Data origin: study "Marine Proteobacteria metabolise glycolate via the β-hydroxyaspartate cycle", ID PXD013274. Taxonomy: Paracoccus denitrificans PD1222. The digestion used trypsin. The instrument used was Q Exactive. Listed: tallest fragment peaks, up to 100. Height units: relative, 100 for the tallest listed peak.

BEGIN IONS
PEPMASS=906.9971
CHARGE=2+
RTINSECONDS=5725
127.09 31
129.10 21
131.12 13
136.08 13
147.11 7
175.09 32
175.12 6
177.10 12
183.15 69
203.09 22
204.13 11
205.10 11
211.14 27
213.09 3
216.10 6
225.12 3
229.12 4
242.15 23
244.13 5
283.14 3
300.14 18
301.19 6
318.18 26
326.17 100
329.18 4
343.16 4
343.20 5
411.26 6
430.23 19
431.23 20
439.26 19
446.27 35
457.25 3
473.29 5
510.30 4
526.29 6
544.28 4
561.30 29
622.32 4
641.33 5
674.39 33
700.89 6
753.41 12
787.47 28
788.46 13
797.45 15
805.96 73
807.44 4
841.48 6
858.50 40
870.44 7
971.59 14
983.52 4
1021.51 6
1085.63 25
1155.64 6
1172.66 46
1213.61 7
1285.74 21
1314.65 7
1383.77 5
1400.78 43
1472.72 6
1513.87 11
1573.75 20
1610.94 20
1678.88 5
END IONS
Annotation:
ion	m/z
y1 +K	147.11
y2 +G	204.13
y3 +N	318.18
y4 +K	446.27
y5 +D	561.30
y6 +L	674.39
y7 +L	787.47
y8 +A	858.50
y9 +L	971.59
y10 +N	1085.63
y11 +S	1172.66
y12 +L	1285.74
y13 +D	1400.78
y13^2	700.89
y14 +I	1513.87
y15^2 +P	805.96
b2 +AM	203.09
b3 +P	300.14
b6 +IDL	641.33
y1-18	129.10
y5-17	544.28
y8-17	841.48
y11-17	1155.64
y15-17^2	797.45
a2	175.09
int. PI-28	183.15
int. PI	211.14
int. ID	229.12
int. DK	244.13
int. PID	326.17
int. PIDL	439.26
int. PIDLS	526.29
First choice: AMPIDLSNLALLDKNGK
ID confidence: almost certain, 99%
PTMs: none
Formula: C79H137N21O25S
Theoretical neutral mass: 1811.9815 Da
Share of listed intensity explained: 71%
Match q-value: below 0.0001
Source protein: Large ribosomal subunit protein uL24 (rplX, A1B038)
Species: Paracoccus denitrificans
Stretches of unproven order: A1-M2